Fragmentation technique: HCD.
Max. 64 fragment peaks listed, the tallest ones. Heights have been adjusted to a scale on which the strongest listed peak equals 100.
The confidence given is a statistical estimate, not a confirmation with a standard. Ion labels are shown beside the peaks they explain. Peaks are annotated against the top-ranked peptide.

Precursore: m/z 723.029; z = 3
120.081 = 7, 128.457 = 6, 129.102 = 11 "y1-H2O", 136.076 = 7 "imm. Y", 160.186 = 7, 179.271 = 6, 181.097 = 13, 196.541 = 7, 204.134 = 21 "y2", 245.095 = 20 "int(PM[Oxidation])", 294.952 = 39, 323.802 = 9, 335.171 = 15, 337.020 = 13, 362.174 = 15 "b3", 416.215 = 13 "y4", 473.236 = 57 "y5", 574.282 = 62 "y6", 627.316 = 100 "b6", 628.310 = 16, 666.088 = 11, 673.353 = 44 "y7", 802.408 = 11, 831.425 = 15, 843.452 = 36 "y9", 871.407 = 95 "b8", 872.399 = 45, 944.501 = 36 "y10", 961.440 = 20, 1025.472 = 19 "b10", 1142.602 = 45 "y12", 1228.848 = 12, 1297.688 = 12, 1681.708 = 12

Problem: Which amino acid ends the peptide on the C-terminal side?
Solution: That is lysine (K).

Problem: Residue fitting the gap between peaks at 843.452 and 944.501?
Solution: With a residue mass of 101.048, threonine (T) matches the gap of 101.049.

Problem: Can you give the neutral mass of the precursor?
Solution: The calculation (m/z − 1.00728) × 3 returns 2166.065 Da.

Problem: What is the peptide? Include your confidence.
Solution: YPTPPAPM[Oxidation]PGPTTGLVTGPDGK, 99%